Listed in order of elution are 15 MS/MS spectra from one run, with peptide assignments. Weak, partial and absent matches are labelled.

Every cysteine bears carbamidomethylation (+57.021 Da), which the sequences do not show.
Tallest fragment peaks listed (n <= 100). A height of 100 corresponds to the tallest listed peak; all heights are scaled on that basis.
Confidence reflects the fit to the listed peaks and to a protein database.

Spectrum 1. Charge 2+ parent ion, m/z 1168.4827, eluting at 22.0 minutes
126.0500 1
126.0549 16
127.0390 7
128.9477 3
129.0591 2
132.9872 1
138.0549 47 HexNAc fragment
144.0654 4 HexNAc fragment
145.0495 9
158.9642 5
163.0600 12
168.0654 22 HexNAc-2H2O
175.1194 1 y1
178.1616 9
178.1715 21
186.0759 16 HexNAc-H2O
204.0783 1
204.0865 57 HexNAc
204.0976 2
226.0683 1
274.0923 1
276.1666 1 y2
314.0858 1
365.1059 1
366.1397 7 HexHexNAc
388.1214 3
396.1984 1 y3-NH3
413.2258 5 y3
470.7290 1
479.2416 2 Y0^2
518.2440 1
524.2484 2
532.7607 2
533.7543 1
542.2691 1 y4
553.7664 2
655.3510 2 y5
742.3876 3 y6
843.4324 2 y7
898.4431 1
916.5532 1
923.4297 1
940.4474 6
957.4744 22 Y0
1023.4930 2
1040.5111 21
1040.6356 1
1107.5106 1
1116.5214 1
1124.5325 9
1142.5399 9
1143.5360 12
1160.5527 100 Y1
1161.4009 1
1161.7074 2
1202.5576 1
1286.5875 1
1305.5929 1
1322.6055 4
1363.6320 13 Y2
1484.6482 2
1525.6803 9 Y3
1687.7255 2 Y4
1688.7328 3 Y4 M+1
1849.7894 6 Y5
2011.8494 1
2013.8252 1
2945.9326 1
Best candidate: N[Glycan:HexNAc2Hex6]TSLEHTR (fairly confident, 90%)
Error: +3.3 ppm
Cleavages seen: 7 of 7

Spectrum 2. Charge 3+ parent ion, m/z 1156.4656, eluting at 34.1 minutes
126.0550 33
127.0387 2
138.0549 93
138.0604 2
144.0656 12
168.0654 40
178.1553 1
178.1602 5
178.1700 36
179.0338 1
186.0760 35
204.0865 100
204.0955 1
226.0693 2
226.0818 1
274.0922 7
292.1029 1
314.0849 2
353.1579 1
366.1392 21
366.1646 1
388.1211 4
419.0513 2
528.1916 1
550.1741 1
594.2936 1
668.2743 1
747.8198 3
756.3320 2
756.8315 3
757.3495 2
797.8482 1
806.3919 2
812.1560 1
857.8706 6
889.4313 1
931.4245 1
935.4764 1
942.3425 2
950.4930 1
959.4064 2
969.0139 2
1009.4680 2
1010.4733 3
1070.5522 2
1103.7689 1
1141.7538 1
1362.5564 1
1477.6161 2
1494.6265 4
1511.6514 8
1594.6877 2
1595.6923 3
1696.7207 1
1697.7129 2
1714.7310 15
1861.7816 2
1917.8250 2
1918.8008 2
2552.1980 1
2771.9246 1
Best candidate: no reliable match

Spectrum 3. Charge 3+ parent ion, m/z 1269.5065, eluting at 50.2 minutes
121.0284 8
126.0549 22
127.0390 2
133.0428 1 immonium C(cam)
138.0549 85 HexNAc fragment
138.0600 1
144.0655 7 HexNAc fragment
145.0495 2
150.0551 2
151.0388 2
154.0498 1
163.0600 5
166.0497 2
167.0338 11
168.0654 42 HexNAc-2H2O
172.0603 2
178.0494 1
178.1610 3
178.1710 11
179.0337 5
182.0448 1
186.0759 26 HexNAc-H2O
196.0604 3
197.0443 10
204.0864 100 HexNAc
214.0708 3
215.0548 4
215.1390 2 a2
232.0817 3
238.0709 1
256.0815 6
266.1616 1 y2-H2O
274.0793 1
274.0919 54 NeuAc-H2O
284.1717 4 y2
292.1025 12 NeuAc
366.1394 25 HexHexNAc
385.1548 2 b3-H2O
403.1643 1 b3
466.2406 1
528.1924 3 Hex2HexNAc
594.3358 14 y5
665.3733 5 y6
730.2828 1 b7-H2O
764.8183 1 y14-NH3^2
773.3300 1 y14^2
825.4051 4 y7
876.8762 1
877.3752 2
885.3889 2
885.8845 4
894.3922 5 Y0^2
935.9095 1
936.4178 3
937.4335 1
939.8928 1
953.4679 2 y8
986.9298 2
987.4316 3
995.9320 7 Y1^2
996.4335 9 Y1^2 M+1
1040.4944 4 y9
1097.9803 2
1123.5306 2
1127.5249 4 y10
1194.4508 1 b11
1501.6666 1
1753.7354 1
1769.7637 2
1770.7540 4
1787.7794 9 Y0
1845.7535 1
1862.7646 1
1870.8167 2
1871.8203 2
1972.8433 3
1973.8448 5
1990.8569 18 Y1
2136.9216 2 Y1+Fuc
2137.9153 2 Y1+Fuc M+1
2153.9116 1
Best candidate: EICSGN[Glycan:HexNAc3Hex6Fuc1NeuAc1]SSQCAPNVHK (fairly confident, 90%)
Error: +4.4 ppm
Cleavages seen: 9 of 15

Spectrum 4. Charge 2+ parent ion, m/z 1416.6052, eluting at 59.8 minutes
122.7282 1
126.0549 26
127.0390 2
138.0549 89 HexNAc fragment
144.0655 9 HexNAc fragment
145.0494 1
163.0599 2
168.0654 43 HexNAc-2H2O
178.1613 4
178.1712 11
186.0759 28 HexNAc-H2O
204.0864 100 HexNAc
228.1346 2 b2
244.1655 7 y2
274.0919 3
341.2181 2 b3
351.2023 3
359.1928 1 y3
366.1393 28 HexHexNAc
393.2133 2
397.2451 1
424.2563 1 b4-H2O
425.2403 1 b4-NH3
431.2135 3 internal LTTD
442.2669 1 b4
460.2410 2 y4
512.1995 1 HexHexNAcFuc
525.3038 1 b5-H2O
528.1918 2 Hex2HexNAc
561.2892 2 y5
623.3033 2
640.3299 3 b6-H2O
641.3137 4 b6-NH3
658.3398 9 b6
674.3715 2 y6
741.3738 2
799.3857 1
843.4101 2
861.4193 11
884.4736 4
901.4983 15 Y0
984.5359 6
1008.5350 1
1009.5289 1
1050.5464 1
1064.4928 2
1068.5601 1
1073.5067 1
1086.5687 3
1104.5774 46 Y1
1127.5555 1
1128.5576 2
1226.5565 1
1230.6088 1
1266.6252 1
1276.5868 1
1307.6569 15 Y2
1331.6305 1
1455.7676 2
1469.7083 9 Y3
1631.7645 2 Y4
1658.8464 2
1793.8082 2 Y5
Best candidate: LN[Glycan:HexNAc4Hex6Fuc1]LTTDPK (fairly confident, 90%)
Error: +4.2 ppm
Cleavages seen: 5 of 7

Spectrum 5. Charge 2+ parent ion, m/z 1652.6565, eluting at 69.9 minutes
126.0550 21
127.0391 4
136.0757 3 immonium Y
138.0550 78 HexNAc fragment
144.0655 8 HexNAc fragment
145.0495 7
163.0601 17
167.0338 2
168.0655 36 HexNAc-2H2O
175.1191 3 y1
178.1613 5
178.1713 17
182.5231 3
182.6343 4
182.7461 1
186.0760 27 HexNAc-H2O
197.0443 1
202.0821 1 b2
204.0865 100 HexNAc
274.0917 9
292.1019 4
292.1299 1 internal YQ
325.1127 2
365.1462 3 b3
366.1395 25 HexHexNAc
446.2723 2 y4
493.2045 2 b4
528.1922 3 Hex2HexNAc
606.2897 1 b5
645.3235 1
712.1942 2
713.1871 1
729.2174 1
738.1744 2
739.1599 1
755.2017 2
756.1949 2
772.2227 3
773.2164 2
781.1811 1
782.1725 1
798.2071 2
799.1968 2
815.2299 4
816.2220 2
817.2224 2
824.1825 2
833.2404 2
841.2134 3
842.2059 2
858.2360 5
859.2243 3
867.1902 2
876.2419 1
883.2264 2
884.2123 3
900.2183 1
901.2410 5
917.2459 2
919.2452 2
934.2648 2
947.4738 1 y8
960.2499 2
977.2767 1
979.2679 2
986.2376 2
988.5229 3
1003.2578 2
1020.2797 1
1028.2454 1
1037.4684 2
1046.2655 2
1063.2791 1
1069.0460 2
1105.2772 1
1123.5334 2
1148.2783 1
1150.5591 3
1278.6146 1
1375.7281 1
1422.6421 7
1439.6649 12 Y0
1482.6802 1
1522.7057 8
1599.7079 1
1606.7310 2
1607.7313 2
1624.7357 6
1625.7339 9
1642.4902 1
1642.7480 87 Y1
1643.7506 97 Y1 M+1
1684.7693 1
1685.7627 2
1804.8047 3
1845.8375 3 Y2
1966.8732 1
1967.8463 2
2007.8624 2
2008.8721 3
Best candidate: NSYQLCNNGTLR, glycosylated (about 1865 Da of glycan, composition uncertain) (fairly confident, 90%)

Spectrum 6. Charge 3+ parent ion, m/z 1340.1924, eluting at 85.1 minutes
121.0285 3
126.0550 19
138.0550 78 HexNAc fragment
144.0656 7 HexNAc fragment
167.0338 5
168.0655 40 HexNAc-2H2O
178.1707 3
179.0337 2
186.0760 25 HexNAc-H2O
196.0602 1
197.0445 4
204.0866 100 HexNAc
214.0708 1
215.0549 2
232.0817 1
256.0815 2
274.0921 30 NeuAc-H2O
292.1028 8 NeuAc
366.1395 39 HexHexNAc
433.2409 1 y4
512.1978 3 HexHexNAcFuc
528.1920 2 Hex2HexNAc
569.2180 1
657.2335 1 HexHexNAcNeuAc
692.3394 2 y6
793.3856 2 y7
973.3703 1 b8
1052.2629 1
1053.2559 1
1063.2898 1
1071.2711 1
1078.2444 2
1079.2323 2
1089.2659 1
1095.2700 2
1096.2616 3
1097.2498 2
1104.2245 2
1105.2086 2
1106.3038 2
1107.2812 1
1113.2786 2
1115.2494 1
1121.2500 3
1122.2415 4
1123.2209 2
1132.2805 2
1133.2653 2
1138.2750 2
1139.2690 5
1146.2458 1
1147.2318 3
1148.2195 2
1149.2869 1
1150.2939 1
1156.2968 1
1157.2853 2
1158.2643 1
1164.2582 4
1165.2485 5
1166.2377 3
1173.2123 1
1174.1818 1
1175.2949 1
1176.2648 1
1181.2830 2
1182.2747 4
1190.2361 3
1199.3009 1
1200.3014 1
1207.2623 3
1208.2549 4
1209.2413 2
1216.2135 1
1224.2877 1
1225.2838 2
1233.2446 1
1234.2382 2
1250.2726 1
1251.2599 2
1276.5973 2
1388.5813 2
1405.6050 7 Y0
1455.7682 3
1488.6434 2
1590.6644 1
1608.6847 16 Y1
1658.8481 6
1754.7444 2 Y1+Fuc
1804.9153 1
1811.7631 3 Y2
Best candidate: DYGNYTCVATNK carrying about 2612 Da of N-glycan of unsettled composition, taking the precursor as the M+1 isotope peak (fairly confident, 90%)

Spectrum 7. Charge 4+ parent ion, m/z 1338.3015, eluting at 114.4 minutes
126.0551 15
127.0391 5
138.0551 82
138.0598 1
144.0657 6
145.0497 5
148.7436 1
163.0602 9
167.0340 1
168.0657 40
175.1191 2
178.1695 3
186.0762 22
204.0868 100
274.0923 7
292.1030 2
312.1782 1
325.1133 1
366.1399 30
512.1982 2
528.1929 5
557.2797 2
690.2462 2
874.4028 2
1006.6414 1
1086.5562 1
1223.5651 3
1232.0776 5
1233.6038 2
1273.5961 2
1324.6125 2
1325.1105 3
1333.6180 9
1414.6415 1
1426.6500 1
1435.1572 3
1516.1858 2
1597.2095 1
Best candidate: no confident match

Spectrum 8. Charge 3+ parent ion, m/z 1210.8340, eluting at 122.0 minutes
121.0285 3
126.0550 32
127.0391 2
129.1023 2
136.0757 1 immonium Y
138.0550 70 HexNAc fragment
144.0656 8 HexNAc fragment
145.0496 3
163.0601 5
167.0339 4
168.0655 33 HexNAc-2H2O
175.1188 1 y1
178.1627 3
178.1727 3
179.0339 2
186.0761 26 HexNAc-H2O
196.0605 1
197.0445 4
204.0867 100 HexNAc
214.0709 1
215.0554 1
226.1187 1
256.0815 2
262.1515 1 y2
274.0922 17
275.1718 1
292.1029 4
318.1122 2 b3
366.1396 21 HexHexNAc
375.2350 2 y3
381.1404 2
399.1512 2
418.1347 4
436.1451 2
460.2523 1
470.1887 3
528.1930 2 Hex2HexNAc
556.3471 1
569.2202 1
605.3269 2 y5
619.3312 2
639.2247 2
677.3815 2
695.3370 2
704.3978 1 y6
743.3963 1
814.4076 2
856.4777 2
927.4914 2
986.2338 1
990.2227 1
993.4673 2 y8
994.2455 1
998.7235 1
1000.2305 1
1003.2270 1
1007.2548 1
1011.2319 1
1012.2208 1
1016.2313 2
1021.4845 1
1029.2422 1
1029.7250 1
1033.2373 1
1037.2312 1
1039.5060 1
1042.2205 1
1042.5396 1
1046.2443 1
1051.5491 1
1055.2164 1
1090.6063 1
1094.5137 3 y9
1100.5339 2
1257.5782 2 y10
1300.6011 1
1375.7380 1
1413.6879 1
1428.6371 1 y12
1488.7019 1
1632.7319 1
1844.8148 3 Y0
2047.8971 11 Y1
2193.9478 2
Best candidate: DAMVGNYTCEVTELSR carrying about 1785 Da of N-glycan of unsettled composition, taking the precursor as the M+1 isotope peak (fairly confident, 90%)

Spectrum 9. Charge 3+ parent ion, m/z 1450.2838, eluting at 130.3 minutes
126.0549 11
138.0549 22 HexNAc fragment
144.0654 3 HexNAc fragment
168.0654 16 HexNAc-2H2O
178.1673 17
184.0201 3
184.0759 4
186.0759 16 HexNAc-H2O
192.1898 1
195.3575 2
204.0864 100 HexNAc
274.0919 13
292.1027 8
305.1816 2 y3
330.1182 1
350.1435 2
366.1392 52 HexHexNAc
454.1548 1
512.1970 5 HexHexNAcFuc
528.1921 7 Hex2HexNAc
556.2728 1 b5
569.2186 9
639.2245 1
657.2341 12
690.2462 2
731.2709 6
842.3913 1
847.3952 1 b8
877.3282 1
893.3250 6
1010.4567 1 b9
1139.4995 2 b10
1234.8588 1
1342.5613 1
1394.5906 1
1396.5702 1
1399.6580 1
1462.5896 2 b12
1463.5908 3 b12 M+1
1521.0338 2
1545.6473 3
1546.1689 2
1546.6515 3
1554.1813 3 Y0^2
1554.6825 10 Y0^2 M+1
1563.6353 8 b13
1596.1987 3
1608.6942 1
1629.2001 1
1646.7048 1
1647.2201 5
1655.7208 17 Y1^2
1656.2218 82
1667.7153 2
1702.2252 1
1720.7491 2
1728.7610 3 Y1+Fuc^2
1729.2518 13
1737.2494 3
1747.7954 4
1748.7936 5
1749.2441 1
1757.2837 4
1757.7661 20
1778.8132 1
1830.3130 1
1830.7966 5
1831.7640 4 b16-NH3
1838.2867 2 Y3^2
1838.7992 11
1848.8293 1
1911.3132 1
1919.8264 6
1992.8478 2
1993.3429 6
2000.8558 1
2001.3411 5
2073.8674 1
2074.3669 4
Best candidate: LQAQDSGFYECYTPSTDTQYLGNYSAK plus an N-glycan near 1241 Da; its composition is open (fairly confident, 90%)

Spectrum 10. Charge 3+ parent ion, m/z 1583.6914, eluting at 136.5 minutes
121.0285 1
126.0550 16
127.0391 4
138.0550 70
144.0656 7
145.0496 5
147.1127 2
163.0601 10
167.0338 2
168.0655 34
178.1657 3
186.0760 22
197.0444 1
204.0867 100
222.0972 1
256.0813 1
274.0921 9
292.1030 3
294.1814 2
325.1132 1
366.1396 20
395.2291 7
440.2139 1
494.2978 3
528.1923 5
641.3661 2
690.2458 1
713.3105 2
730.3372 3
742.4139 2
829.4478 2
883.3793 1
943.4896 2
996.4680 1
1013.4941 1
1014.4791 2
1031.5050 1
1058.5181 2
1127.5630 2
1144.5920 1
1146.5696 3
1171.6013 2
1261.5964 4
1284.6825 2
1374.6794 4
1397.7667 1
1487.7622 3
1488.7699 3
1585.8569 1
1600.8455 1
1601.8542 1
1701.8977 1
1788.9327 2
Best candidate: not identified

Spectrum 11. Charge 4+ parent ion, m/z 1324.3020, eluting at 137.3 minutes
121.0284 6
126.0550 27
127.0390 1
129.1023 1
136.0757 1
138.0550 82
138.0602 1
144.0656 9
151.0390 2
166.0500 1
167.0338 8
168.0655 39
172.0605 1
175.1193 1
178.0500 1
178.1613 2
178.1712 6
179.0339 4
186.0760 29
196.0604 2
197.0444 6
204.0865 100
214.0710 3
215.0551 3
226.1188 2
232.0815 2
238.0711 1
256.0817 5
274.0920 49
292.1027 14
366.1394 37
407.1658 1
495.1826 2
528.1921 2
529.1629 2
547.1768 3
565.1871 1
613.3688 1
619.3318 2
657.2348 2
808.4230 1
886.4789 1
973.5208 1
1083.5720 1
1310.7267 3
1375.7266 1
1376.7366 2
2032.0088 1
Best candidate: none found

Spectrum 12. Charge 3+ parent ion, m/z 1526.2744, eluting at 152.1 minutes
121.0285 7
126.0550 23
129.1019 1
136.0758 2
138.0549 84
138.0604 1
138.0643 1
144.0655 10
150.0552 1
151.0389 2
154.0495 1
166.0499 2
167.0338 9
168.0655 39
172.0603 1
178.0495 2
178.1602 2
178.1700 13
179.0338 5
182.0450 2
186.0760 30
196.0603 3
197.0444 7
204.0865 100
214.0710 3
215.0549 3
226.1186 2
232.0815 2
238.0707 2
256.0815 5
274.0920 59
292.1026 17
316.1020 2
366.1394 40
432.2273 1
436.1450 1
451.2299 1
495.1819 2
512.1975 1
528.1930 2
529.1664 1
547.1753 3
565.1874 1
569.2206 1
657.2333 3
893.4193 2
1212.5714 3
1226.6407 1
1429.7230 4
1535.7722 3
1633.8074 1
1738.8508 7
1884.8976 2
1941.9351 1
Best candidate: unknown

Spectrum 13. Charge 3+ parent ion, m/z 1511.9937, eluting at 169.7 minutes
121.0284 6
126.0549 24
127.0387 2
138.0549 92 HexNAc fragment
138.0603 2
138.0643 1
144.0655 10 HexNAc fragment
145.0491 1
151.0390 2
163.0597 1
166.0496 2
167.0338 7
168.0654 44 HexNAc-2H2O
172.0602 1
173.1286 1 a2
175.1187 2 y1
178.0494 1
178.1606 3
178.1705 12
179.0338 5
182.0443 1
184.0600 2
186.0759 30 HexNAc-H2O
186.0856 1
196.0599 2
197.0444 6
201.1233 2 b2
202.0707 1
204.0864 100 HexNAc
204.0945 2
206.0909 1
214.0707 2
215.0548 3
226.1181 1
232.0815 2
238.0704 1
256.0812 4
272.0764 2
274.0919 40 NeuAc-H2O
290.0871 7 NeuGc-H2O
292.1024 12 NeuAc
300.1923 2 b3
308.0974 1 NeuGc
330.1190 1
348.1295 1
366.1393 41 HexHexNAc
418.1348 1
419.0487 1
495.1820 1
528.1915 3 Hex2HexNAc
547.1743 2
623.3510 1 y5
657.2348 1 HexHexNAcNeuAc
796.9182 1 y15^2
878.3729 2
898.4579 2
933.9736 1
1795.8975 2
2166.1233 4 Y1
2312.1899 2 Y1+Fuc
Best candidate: TVVAPSTEGGLN[Glycan:HexNAc5Hex5Fuc1NeuAc1NeuGc1]LTSTFLR as its M+1 isotope (fairly confident, 90%)
Cleavages seen: 5 of 18

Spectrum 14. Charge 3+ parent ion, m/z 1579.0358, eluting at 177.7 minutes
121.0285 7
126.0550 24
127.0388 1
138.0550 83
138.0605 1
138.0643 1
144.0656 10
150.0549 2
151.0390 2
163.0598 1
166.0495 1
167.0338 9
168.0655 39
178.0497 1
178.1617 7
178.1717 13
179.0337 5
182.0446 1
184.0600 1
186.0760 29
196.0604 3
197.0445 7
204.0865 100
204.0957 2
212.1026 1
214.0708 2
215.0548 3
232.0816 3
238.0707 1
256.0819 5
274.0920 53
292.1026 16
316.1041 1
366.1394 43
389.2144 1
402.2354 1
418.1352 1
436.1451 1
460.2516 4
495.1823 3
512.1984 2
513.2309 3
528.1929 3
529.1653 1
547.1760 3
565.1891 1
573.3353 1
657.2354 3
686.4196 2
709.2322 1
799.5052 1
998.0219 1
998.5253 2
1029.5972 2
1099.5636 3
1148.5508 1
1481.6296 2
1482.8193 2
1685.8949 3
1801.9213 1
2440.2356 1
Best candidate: none found

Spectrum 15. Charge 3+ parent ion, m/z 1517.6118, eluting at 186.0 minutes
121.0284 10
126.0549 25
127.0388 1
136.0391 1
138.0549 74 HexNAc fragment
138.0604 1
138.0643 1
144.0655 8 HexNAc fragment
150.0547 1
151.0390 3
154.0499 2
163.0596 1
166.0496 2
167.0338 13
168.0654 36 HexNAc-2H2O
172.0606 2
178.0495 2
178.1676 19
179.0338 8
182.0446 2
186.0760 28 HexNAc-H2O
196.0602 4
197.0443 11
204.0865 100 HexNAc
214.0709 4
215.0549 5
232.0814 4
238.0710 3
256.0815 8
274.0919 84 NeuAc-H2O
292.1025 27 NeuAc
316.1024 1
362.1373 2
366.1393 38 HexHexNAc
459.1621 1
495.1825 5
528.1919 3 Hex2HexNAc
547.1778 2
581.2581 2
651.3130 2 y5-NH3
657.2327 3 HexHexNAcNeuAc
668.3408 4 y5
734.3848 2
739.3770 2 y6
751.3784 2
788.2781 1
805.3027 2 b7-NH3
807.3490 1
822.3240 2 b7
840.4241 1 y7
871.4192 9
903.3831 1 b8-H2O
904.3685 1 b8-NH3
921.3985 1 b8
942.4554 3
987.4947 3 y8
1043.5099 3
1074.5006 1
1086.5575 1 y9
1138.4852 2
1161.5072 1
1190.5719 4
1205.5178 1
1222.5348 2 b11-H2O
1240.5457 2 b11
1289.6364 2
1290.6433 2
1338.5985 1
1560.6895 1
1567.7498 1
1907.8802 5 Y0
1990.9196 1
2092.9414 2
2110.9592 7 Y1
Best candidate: SLDNDNYVFTAPYFNK carrying about 2642 Da of N-glycan of unsettled composition, taking the precursor as the M+1 isotope peak (fairly confident, 90%)

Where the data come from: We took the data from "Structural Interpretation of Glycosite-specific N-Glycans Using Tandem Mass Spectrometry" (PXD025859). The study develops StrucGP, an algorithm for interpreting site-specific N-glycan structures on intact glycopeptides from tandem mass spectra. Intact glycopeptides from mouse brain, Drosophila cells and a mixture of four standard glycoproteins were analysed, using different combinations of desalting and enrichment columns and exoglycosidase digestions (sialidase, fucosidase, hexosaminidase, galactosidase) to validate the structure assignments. Sample conditions: organism: Mus musculus; material: brain; treatment: untreated; extract: C18 desalting, MAX then HILIC glycopeptide enrichment. Enzyme used for proteolysis: trypsin. MS/MS on Orbitrap Fusion Lumos, fragmentation by HCD.